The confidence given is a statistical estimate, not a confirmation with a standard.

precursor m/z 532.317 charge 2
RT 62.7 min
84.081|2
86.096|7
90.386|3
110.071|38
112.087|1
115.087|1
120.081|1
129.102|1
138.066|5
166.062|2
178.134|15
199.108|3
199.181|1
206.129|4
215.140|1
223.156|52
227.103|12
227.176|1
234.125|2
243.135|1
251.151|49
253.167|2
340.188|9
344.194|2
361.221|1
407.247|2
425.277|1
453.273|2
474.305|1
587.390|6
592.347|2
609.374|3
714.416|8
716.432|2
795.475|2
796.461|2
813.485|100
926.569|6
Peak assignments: 361.221 y3 +RSV, 474.305 y4 +L, 587.390 y5 +L, 716.432 y6 +E, 813.485 y7 +P, 407.247 y7^2+, 926.569 y8 +L, 251.151 b2 +HL, 344.194 y3-NH3, 795.475 y7-H2O, 796.461 y7-NH3, 223.156 a2, 199.108 int(PE-CO), 199.181 int(LL-CO), 215.140 int(EL-CO), 227.103 int(PE), 227.176 int(LL), 243.135 int(EL), 340.188 int(LPE), 453.273 int(LPEL), 609.374 int(PELLR), 86.096 immonium L/I, 110.071 immonium H, 112.087 immonium R-NH3
Sequences that fit:
* HLPELLRSV - 0.99
Modifications: none; Calculated mass: 1062.6186 Da; Share of listed intensity explained: 87%; Protein's organism: Homo sapiens; Residues the ladder does not order: R7-V9

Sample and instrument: Taxonomy: Homo sapiens. The sample: run type: fraction series; strain: SK-N-MC expressing HLA-A*02:01; material: cells; health: Ewing sarcoma; treatment: interferon gamma; dose: 100 IU/mL; time: 24 h; extract: HLA class I peptides (bb7.2 immunoprecipitation); fraction: 4. The peptides under study were measured in the absence of a protease digestion step. Tandem mass spectra were obtained on Orbitrap Fusion by means of HCD fragmentation.